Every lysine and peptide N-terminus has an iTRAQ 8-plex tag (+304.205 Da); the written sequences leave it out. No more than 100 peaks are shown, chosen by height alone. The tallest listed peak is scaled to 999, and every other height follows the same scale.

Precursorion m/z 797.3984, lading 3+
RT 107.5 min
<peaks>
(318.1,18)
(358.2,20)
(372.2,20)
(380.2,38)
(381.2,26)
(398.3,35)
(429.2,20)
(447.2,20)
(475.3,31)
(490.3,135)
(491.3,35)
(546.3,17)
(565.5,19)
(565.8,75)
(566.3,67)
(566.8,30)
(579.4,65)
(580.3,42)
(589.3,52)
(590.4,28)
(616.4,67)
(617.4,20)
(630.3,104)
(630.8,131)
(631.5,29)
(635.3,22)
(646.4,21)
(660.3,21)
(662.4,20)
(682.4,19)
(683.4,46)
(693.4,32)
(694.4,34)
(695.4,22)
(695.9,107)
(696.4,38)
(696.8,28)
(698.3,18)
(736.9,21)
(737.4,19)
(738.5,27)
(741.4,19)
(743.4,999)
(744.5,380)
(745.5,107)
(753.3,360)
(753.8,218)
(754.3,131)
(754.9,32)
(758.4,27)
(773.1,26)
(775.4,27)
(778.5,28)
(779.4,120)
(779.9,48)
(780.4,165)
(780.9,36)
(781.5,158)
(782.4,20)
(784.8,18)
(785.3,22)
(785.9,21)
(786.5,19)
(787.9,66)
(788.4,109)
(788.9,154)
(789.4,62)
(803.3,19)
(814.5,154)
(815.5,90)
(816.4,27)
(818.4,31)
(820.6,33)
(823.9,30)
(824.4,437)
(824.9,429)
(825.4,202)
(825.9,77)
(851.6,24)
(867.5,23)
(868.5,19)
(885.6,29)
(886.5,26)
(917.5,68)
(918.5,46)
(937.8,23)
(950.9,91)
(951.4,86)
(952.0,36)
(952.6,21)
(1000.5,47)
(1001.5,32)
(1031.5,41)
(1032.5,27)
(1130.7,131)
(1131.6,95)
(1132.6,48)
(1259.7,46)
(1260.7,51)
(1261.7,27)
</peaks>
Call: GQVGGDVNVEMDAAPGVDLSR, 99%
Mods: only the fixed ones
Calculated monoisotopic mass: 2389.1850 Da
Error: -4.9 ppm
Explained intensity: 48%
Bond coverage: 9 of 20
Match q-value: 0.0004
Source protein: Keratin, type I cytoskeletal 14 (KRT14, P02533)
Organism: Homo sapiens
Neutral mass: 2389.173 Da
Peak assignments:
mz,ion
358.2,y(3)-NH3
490.3,y(4) or b(2)
630.3,b(10)++
695.9,b(11)++
743.4,y(7)
744.5,y(7) iso1
753.3,b(12)++
788.9,b(13)++
814.5,y(8)
815.5,y(8) iso1
818.4,b(6)
824.4,b(14)++
867.5,y(9)-H2O
885.6,y(9)
917.5,b(7)
918.5,b(7) iso1
950.9,y(19)++ or b(17)++
1000.5,y(10)
1001.5,y(10) iso1
1031.5,b(8)
1032.5,b(8) iso1
1130.7,b(9)
1259.7,b(10)
1260.7,y(12)
1261.7,y(12) iso1

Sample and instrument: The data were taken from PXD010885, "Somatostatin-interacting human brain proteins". Derived from Homo sapiens. Affinity capture interactome study identifying human brain proteins that bind somatostatin. Biotinylated SST28, SST14 and a truncated control peptide (SST14Δ7–10) were used as baits on streptavidin beads with frontal lobe extracts from three non-dementia brains; eluates were iTRAQ 8-plex labelled and pooled for relative quantitation. Experimental condition: material: brain frontal lobe extract; clinical group: non-dementia postmortem; extract: streptavidin affinity capture eluate with biotinylated somatostatin peptide baits; mixed baits: SST28, SST14, SST14Δ7–10 control. Digestion of the proteins employed trypsin. Peptides were fragmented with CID and the spectra were recorded on Orbitrap Fusion ETD. The fragment scans are low resolution (about ±0.5 m/z).